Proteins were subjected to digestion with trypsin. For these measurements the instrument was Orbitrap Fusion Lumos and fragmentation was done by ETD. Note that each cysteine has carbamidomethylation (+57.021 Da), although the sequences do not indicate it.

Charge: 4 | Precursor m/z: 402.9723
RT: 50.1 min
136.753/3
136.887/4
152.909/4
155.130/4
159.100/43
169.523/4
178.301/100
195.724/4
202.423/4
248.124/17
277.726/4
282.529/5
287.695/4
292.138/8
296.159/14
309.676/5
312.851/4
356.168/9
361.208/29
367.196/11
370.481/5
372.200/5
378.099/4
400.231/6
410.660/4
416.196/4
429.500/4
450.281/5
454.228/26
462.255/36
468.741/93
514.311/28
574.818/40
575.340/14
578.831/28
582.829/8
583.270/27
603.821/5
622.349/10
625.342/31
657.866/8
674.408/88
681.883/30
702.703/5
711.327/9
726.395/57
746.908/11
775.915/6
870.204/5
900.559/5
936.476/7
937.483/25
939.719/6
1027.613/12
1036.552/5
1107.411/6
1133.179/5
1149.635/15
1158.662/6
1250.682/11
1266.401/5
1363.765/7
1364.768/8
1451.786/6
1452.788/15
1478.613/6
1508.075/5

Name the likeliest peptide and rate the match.
TEITIVKPQESAHR [99%]

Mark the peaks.
159.100 = z(1), 248.124 = c(2), 292.138 = z(5)^2, 296.159 = z(2), 356.168 = z(6)^2, 361.208 = c(3), 367.196 = z(3), 450.281 = c(8)^2, 454.228 = z(4), 462.255 = c(4), 468.741 = z(8)^2, 514.311 = c(9)^2, 574.818 = z(10)^2, 575.340 = c(5), 578.831 = c(10)^2, 583.270 = z(5), 622.349 = c(11)^2, 625.342 = z(11)^2, 657.866 = c(12)^2, 674.408 = c(6), 681.883 = z(12)^2, 711.327 = z(6), 726.395 = c(13)^2, 936.476 = z(8), 937.483 = z(8)+1, 1027.613 = c(9), 1036.552 = z(9)+1, 1149.635 = z(10)+1, 1250.682 = z(11)+1, 1363.765 = z(12)+1, 1364.768 = z(12)+1 13C, 1451.786 = c(13)

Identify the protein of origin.
Septin-9 (SEPTIN9, Q9UHD8), residues 150 to 163.

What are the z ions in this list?
z1, z2, z3, z4, z5, z6, z8, z10, z11 and z12.